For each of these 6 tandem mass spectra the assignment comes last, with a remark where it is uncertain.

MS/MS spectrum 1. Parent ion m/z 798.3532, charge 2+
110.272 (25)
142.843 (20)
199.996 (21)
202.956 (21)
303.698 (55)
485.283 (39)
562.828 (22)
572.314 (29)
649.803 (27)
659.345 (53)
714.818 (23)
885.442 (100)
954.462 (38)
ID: unknown

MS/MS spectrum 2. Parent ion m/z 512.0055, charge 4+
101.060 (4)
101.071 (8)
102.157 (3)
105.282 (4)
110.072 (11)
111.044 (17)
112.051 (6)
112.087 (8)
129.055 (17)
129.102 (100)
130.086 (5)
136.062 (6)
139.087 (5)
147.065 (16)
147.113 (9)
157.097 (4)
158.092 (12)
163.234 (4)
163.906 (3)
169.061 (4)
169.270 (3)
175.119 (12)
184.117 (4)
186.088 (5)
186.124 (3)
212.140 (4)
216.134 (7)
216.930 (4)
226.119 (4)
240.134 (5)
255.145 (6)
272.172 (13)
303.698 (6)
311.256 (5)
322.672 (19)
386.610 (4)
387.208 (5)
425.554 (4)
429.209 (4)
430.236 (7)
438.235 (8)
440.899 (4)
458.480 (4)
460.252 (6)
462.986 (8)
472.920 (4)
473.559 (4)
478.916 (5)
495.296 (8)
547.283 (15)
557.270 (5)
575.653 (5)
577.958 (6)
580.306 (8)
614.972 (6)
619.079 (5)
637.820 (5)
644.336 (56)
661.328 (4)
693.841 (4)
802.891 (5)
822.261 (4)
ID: no peptide assigned

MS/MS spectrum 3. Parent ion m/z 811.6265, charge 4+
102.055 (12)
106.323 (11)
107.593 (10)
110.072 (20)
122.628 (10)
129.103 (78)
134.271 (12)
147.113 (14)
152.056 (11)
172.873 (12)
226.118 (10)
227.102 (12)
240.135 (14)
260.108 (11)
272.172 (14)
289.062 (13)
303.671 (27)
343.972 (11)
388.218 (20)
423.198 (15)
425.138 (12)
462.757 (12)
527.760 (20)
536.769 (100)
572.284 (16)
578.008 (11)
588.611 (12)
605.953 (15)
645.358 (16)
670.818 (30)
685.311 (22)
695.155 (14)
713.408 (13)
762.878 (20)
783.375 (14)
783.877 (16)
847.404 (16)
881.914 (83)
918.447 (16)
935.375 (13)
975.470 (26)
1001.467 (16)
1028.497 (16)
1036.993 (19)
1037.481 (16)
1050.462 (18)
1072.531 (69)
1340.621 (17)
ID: unassigned

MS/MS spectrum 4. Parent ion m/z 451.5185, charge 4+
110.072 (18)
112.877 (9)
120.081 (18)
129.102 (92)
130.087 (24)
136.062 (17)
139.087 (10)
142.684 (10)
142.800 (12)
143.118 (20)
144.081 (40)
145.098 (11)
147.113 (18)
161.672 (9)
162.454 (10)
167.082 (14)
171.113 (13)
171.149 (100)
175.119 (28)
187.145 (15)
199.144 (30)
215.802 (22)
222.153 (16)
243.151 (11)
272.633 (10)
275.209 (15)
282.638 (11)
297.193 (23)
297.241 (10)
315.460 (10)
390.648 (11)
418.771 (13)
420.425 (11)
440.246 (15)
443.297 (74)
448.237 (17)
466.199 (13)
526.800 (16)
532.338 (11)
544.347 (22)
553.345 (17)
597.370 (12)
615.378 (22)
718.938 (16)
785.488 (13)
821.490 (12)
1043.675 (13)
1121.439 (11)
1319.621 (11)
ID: no reliable match

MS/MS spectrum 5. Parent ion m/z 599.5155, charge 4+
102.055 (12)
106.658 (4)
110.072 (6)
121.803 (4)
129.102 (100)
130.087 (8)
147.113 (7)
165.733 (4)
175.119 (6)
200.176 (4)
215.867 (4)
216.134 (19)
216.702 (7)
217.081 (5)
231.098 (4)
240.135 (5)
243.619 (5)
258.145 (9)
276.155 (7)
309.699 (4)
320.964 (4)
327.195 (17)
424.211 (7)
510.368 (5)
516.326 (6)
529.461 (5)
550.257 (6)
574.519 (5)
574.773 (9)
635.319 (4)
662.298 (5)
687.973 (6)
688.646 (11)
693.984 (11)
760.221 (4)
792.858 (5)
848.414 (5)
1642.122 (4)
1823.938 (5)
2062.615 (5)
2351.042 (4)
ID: unknown

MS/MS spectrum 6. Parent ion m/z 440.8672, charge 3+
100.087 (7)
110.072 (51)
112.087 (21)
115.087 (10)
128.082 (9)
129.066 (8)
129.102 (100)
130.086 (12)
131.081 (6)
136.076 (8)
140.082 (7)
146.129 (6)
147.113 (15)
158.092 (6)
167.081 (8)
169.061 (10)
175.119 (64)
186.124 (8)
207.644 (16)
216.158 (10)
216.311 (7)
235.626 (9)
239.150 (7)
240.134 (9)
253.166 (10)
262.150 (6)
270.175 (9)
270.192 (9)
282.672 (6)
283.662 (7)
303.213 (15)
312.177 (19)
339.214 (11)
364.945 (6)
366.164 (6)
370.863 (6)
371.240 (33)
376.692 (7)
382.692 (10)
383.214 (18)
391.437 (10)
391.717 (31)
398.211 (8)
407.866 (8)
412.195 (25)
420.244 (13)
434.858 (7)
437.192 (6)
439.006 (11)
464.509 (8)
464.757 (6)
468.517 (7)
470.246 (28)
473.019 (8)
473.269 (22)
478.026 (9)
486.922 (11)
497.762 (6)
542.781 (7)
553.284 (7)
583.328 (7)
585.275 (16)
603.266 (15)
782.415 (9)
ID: unidentified

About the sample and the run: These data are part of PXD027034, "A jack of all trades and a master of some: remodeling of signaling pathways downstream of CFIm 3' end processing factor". Origin (species): Homo sapiens. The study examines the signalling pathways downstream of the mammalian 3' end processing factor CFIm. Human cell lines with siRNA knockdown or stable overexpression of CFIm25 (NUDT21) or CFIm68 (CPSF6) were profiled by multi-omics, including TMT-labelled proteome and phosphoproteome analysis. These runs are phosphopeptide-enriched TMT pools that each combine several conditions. Spectra from Q Exactive HF.